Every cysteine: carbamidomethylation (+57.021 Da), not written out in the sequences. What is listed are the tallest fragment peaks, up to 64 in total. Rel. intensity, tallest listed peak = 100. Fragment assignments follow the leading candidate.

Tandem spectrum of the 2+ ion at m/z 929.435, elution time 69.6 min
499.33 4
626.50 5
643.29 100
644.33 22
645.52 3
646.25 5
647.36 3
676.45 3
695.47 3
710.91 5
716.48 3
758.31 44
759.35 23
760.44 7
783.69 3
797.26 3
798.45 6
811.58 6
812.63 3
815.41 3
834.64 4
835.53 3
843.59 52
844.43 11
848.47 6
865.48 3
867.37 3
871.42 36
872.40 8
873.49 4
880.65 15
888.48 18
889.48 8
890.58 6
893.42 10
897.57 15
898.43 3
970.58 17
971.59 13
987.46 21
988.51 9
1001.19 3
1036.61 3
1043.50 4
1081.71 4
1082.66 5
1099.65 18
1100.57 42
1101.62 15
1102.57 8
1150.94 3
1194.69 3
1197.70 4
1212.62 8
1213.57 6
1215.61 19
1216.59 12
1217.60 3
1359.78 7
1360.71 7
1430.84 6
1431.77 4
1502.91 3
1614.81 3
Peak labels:
| m/z | ion |
|---|---|
| 643.29 | y5 |
| 758.31 | y6 +D |
| 871.42 | y7 +L |
| 970.58 | y8 +V |
| 1099.65 | y9 +E |
| 1212.62 | y10 +L |
| 1359.78 | y11 +M[+15.9949] |
| 1430.84 | y12 +A |
| 843.59 | y15(2+) +PSA |
| 499.33 | b6 |
| 646.25 | b7 +M[+15.9949] |
| 888.48 | b9 +LE |
| 987.46 | b10 +V |
| 1100.57 | b11 +L |
| 1215.61 | b12 +D |
| 1194.69 | y10-18 |
| 1197.70 | b12-18 |
| 644.33 | y5 13C |
| 872.40 | y7 13C |
| 889.48 | b9 13C |
| 971.59 | y8 13C |
| 988.51 | b10 13C |
| 1101.62 | b11 13C |
| 1213.57 | y10 13C |
| 1216.59 | b12 13C |
| 1360.71 | y11 13C |
| 1431.77 | y12 13C |
Top hit: GDPSAAM[+15.9949]LEVLDPEQNR
Reliability: 99%
Modifications: oxidation on M7 | Formula: C76H124N22O30S | Backbone bonds with an ion: 9 of 16 | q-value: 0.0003 | Protein: Lon protease (lon, Q600B5) | Organism: Mesomycoplasma hyopneumoniae

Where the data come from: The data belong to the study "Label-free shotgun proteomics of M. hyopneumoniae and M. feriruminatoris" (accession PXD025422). The study covers Mesomycoplasma hyopneumoniae 232 and Mycoplasma feriruminatoris. Conditions of this sample: strain: 232; material: cells; medium: Hayflick medium without glucose with 0.5% sodium pyruvate; time: 48 h growth. Protease for the digest: trypsin. Setup: LTQ Orbitrap Velos, CID. Low-resolution MS/MS; allow 0.5 m/z on fragment masses.